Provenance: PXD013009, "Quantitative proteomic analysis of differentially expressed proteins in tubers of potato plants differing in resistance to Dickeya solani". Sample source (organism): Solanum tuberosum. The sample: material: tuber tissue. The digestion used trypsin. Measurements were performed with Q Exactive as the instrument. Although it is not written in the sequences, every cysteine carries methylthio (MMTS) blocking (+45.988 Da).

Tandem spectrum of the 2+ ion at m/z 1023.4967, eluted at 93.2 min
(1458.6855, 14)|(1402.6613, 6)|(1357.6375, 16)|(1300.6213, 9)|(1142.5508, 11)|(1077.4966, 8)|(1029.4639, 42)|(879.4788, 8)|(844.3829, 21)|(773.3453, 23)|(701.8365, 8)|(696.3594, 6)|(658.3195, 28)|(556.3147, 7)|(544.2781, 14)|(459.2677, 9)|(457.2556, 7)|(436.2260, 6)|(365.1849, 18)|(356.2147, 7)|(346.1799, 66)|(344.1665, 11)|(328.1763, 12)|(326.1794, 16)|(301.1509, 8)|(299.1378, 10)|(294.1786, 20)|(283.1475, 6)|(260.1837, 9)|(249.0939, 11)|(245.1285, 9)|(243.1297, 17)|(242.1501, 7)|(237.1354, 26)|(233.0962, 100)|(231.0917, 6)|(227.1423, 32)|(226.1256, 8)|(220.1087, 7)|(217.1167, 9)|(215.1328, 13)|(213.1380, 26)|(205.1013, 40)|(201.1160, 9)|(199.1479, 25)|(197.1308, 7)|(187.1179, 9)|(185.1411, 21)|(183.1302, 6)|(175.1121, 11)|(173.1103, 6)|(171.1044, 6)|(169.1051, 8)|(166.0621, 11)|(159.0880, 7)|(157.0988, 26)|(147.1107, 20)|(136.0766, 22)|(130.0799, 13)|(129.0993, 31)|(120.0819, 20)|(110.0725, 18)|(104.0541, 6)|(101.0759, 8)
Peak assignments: {"147.1107": "y_1", "294.1786": "y_2", "544.2781": "y_4", "658.3195": "y_5", "773.3453": "y_6", "844.3829": "y_7", "1029.4639": "y_9", "1142.5508": "y_10", "1300.6213": "y_12", "1357.6375": "y_13", "1458.6855": "y_14", "233.0962": "b_2", "346.1799": "b_3", "459.2677": "b_4", "205.1013": "a_2", "104.0541": "imm. M", "120.0819": "imm. F", "136.0766": "imm. Y"}
Top candidate: TMLLETGGTIGQADNSYFK
Est. probability: 99%
Modifications: none
Explained intensity: 47%
Bonds covered: 14 of 18
Observed mass: 2044.979 Da
Order not fixed by the main ion series: T1-M2, G8-T9, G11-Q12, S16-Y17